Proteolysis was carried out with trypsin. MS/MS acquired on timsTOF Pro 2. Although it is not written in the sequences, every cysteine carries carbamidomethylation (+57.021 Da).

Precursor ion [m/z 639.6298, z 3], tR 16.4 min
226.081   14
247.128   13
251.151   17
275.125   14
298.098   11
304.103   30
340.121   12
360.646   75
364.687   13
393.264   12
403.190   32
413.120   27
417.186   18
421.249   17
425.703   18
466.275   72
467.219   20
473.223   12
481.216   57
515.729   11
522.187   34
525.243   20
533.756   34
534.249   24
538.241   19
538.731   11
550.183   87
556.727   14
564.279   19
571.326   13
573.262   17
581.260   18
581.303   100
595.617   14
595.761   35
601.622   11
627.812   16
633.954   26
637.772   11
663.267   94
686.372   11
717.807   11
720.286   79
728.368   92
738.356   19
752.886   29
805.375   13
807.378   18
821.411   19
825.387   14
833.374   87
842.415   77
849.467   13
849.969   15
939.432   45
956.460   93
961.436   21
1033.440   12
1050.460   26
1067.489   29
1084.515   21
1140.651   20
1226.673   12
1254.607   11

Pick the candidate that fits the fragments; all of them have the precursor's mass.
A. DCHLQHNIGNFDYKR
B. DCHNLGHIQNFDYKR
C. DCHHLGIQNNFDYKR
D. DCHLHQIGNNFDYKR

Choice C (DCHHLGIQNNFDYKR).

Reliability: high, 99%
Marked peaks:
ion	m/z
HH-CO internal	247.128
HL internal	251.151
HH internal	275.125
CH internal	298.098
b6++	360.646
y5++	364.687
b3+	413.120
b7++	417.186
y3+	466.275
b8++	481.216
a4+	522.187
y8-H2O++	533.756
y8-NH3++	534.249
b9++	538.241
b4+	550.183
y4-NH3+	564.279
y4+	581.303
y10++	627.812
precursor-NH3+++	633.954
b5+	663.267
b12-NH3++	717.807
b6+	720.286
y5+	728.368
y12++	752.886
a7+	805.375
y13++	821.411
y6-NH3+	825.387
b7+	833.374
y6+	842.415
y7-NH3+	939.432
y7+	956.460
b8+	961.436
y8-NH3+	1067.489
y8+	1084.515
y10+	1254.607